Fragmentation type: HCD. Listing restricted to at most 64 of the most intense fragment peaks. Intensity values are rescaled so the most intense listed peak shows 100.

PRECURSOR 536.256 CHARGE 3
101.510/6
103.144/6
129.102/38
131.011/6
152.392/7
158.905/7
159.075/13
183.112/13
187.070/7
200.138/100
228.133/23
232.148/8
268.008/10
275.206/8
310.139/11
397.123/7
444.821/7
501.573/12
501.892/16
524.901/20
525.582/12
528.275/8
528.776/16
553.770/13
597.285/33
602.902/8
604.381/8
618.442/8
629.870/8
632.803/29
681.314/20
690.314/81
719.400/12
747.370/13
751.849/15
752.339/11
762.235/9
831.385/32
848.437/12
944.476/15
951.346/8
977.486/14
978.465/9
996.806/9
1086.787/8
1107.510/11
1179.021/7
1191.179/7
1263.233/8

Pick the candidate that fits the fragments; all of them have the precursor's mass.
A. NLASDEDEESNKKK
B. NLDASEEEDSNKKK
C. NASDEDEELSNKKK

Choose B, NLDASEEEDSNKKK.

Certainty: 0.99
Labelled peaks: y1-H2O at 129.102; int. AS at 159.075; int. DA at 187.070; a2 at 200.138; b2 at 228.133; y2 at 275.206; y9++ at 553.770; y10++ at 597.285; y5 at 604.381; y11++ at 632.803; y12-H2O++ at 681.314; y12++ at 690.314; y6 at 719.400; y7 at 848.437; y8 at 977.486